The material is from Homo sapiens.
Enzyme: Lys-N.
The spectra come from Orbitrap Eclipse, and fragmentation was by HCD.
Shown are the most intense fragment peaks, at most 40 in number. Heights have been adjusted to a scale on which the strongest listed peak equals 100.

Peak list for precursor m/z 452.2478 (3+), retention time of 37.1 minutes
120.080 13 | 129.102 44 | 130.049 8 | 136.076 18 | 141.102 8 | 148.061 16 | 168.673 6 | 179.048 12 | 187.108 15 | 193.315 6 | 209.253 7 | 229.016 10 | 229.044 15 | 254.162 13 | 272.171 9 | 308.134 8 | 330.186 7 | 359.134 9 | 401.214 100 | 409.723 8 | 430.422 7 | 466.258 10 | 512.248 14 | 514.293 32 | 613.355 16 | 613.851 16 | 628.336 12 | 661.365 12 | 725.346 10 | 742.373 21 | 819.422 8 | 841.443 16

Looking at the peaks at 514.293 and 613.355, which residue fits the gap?
gap=99.062; residue=valine (V); residue mass=99.068

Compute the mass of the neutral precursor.
Using (m/z − 1.00728) × 3, the mass is 1353.722 Da.

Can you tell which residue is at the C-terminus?
Glutamate, i.e. E.

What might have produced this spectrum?
#1 KIQEENVIPRE [99%]

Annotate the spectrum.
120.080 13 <?> | 129.102 44 <?> | 130.049 8 <y1-18> | 136.076 18 <?> | 141.102 8 <?> | 148.061 16 <y1> | 168.673 6 <?> | 179.048 12 <?> | 187.108 15 <?> | 193.315 6 <?> | 209.253 7 <?> | 229.016 10 <?> | 229.044 15 <?> | 254.162 13 <internal PR> | 272.171 9 <?> | 308.134 8 <?> | 330.186 7 <?> | 359.134 9 <?> | 401.214 100 <y3> | 409.723 8 <?> | 430.422 7 <?> | 466.258 10 <?> | 512.248 14 <?> | 514.293 32 <y4> | 613.355 16 <y5> | 613.851 16 <?> | 628.336 12 <b5> | 661.365 12 <?> | 725.346 10 <b6-17> | 742.373 21 <b6> | 819.422 8 <?> | 841.443 16 <b7>

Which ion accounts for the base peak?
mz=401.214; ion=y3; description=the last 3 residues (PRE), charge 1+